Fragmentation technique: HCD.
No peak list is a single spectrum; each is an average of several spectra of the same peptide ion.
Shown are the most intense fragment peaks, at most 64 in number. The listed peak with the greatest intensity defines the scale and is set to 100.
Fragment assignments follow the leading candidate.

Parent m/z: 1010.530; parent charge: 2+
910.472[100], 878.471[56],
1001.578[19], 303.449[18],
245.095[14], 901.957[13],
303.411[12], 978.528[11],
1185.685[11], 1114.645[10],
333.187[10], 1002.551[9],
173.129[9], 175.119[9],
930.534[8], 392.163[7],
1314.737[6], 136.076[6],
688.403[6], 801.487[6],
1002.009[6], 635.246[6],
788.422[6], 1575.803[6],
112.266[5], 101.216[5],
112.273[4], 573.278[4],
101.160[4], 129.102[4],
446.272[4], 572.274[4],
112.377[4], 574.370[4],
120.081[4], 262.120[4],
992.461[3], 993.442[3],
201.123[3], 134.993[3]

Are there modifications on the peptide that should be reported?
Yes. Modification list: oxidation on M4.

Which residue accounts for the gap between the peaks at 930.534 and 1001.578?
Subtraction gives 71.044, which matches the residue mass of alanine (A) (71.037).

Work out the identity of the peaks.
immonium F = 120.08, a2+ = 173.13, y1+ = 175.12, b2+ = 201.12, int(PM[+15.9949]) = 245.10, int(FN) = 262.12, y3+ = 333.19, int(PM[+15.9949]F) = 392.16, y4+ = 446.27, y5+ = 574.37, int(PM[+15.9949]FNE) = 635.25, y6+ = 688.40, y14++ = 788.42, y7+ = 801.49, y16-CH4SO++ = 878.47, y16-NH3++ = 901.96, y16++ = 910.47, y8+ = 930.53, precursor-CH4SO++ = 978.53, y9+ = 1001.58, precursor-NH3++ = 1002.01, y10+ = 1114.65, y11+ = 1185.69, y12+ = 1314.74, y14+ = 1575.80

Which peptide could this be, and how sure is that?
TVPM[+15.9949]FNEALAELNKIASR
Confidence in the match: confident, 99%
Other candidates: none close

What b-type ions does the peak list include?
b2.

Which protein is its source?
Small ribosomal subunit protein uS2 (rpsB, P0A7V0), residues 46 to 63.

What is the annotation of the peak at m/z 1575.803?
The ion y14+ accounts for m/z 1575.803: the last 14 residues (FNEALAELNKIASR), charge 1+.